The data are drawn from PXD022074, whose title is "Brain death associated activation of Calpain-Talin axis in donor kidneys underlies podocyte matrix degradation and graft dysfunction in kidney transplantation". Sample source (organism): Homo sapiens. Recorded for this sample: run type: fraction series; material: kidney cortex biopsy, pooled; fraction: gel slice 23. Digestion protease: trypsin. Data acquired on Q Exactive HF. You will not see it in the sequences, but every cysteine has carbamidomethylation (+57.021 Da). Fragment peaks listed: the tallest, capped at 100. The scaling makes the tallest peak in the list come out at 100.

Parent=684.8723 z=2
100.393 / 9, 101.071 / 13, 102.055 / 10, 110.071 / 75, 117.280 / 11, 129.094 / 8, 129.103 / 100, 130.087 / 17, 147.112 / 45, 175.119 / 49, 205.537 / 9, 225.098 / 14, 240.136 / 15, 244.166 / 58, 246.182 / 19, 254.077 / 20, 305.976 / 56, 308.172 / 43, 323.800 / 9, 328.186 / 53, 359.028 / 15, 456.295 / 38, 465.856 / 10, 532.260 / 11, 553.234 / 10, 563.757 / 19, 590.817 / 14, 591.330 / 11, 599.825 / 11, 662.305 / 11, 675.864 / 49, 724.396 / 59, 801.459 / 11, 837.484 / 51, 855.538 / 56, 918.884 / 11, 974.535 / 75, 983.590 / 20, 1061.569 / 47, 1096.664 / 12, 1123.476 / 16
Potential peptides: {"LGHSHLSYLSVR": "99%"}
Molecular formula: C61H97N19O17
Calculated mass: 1367.7310 Da
Error: -0.7 ppm
Intensity explained: 45%
Bond coverage: 6 of 11
From protein: Galectin-2 (LGALS2, P05162)
Residues: 109-120
Organism: Homo sapiens
Precursor neutral mass: 1367.730 Da
Peak assignments: 110.07 [imm(H)], 175.12 [y1+], 225.10 [internal HS], 308.17 [b3+], 456.30 [y4-H2O+], 532.26 [b5+], 590.82 [y10-H2O++], 599.83 [y10++], 675.86 [prec-H2O++], 724.40 [y6+], 837.48 [y7+], 974.54 [y8+], 1061.57 [y9+]